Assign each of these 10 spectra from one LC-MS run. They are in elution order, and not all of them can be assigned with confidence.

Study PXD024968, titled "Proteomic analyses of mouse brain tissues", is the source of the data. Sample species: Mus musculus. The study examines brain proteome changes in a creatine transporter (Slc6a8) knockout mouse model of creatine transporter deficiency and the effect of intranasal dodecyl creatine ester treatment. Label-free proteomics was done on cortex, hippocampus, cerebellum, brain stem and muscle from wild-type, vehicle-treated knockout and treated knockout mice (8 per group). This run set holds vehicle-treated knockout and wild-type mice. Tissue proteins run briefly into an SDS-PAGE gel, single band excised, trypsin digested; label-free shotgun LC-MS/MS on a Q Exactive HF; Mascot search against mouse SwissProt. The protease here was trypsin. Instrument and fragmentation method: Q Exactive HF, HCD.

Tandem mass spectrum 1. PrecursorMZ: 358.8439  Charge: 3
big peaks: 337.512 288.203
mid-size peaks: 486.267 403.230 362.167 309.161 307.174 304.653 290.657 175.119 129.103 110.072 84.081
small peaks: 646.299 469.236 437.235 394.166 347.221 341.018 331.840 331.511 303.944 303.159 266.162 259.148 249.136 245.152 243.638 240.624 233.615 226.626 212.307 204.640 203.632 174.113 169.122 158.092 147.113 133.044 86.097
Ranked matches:
1) HKVC[Carbamidomethyl]M[Oxidation]DLR (99%)
Precursor mass error: -1.1 ppm | Explained intensity: 66% | Protein's organism: Mus musculus
Peak assignments: 84.081 (imm(K-NH3)), 86.097 (imm(L/I)), 110.072 (imm(H)), 133.044 (imm(C(cam))), 158.092 (y1-NH3), 174.113 (b3-H2O++), 175.119 (y1), 249.136 (b2-NH3), 266.162 (b2), 288.203 (y2), 337.512 (p-CH4SO+++), 347.221 (b3-H2O), 394.166 (b6++), 403.230 (y3), 437.235 (y7-CH4SO++), 469.236 (y7++), 486.267 (y4-CH4SO), 646.299 (y5-CH4SO)

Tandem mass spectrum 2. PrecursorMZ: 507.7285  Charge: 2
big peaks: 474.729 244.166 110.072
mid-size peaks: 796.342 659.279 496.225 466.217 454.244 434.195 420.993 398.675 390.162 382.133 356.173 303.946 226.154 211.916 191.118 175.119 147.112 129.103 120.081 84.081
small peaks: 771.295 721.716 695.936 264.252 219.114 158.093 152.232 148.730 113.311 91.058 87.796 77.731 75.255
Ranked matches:
1) M[Oxidation]EIHEDPK (85%)
2) something unlisted (15%)
Precursor mass error: -6.3 ppm | Explained intensity: 33% | Protein's organism: Mus musculus
Peak assignments: 84.081 (imm(K-NH3)), 110.072 (imm(H)), 129.103 (y1-H2O), 147.112 (y1), 226.154 (y2-H2O), 244.166 (y2), 382.133 (int. HED), 390.162 (b3), 771.295 (b6)

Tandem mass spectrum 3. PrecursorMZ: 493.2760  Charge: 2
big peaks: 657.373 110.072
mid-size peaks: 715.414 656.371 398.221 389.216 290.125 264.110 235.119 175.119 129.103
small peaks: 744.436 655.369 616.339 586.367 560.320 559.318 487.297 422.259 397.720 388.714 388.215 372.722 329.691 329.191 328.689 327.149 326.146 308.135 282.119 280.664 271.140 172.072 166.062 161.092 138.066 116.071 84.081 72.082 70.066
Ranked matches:
1) NGVEVRPSK (90%)
Precursor mass error: +2.2 ppm | Explained intensity: 14% | Protein's organism: Mus musculus
Peak assignments: 70.066 (imm(P)), 72.082 (imm(V)), 84.081 (imm(K-NH3)), 129.103 (y1-H2O), 172.072 (b2), 271.140 (b3), 487.297 (y4), 586.367 (y5), 715.414 (y6)

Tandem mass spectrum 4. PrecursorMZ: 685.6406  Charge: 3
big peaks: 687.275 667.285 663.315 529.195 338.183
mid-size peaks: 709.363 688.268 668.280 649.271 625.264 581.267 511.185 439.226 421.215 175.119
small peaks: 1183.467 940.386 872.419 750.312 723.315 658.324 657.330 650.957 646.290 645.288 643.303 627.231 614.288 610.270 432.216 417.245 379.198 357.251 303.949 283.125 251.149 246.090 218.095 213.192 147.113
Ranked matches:
1) NMNHIQSDNEYKQDYR (99%)
Precursor mass error: +4.3 ppm | Explained intensity: 20% | Protein's organism: Mus musculus
Peak assignments: 175.119 (y1), 218.095 (a2), 246.090 (b2), 338.183 (y2), 581.267 (y4), 610.270 (b5), 709.363 (y5), 723.315 (y11++), 872.419 (y6), 940.386 (b8), 1183.467 (b10)

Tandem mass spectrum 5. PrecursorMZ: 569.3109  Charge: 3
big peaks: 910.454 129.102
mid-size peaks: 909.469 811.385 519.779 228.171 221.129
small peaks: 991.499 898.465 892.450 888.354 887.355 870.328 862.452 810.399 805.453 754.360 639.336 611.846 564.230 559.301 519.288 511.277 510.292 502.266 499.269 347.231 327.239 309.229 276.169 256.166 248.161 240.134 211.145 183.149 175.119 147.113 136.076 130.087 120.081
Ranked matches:
1) KEPEPVKPLEEAPSR (60%)
2) something unlisted (40%)
Peak assignments: 175.119 (y1), 240.134 (b2-H2O), 611.846 (y11++), 898.465 (y8)

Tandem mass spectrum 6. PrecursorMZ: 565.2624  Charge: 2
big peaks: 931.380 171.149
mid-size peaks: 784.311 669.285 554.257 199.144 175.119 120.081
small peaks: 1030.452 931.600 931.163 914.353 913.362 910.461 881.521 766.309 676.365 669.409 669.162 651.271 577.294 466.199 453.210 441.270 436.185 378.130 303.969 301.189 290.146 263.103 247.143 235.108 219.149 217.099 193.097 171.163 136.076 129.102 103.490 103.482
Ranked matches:
1) VVFDDTYDR (99%)
Precursor mass error: +1.3 ppm | Explained intensity: 90% | Protein's organism: Mus musculus
Peak assignments: 120.081 (imm(F)), 136.076 (imm(Y)), 171.149 (a2), 175.119 (y1), 199.144 (b2), 219.149 (int. VF-CO), 235.108 (int. FD-CO), 247.143 (int. VF), 263.103 (int. FD), 290.146 (y2), 378.130 (int. FDD), 436.185 (y3-NH3), 453.210 (y3), 466.199 (y7++), 554.257 (y4), 651.271 (y5-H2O), 669.285 (y5), 784.311 (y6), 913.362 (y7-H2O), 914.353 (y7-NH3), 931.380 (y7), 1030.452 (y8)

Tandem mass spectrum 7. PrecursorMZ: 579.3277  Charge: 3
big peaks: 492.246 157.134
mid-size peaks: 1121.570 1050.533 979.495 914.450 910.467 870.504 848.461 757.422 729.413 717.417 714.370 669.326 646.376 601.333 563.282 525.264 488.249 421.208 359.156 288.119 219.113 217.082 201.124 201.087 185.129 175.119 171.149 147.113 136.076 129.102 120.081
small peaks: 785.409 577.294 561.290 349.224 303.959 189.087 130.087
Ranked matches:
1) ATSKLDLHLGVLPTDR (90%)
Precursor mass error: -0.9 ppm | Explained intensity: 19% | Protein's organism: Mus musculus
Peak assignments: 175.119 (y1), 488.249 (y4), 601.333 (y5), 729.413 (b7), 757.422 (y7), 848.461 (b8-H2O), 870.504 (y8)

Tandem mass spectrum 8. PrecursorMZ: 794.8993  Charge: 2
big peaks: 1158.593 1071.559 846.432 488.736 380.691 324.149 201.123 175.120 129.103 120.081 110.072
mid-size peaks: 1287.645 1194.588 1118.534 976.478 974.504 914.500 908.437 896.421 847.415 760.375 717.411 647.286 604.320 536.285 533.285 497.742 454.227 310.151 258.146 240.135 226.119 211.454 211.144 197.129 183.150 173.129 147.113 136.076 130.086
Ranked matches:
1) TAFFTISGVSTADSGK (60%)
2) something unlisted (40%)
Peak assignments: 120.081 (imm(F)), 129.103 (y1-H2O), 130.086 (y1-NH3), 147.113 (y1), 908.437 (y10)

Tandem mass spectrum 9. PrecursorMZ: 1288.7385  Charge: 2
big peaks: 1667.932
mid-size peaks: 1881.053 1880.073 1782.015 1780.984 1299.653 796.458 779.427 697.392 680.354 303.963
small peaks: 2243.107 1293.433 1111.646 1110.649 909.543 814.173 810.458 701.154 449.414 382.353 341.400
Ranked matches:
1) VGEALNLVIPFQGKPRPQVVWTK (60%)
2) something unlisted (40%)
Peak assignments: 680.354 (b7-NH3), 697.392 (b7), 779.427 (b8-NH3), 796.458 (b8), 909.543 (b9), 1110.649 (y9), 1111.646 (y9 M+1), 1667.932 (y14), 1880.073 (y16)

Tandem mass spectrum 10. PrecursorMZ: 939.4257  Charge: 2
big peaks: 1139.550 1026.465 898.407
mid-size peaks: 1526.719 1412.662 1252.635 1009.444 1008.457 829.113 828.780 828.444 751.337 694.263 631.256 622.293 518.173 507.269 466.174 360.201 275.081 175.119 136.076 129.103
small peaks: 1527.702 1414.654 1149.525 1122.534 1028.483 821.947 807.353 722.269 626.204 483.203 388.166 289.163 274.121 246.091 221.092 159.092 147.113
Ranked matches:
1) YGMNC[Carbamidomethyl]LIQFEDFANR (90%)
Precursor mass error: +7.0 ppm | Explained intensity: 80% | Protein's organism: Mus musculus
Peak assignments: 136.076 (imm(Y)), 175.119 (y1), 221.092 (b2), 246.091 (int. MN), 274.121 (int. C[Carbamidomethyl]L), 275.081 (int. NC[Carbamidomethyl]), 289.163 (y2), 360.201 (y3), 388.166 (int. NC[Carbamidomethyl]L), 466.174 (b4), 507.269 (y4), 622.293 (y5), 626.204 (b5), 722.269 (b6-NH3), 751.337 (y6), 898.407 (y7), 1008.457 (y8-H2O), 1009.444 (y8-NH3), 1026.465 (y8), 1139.550 (y9), 1252.635 (y10), 1412.662 (y11), 1526.719 (y12)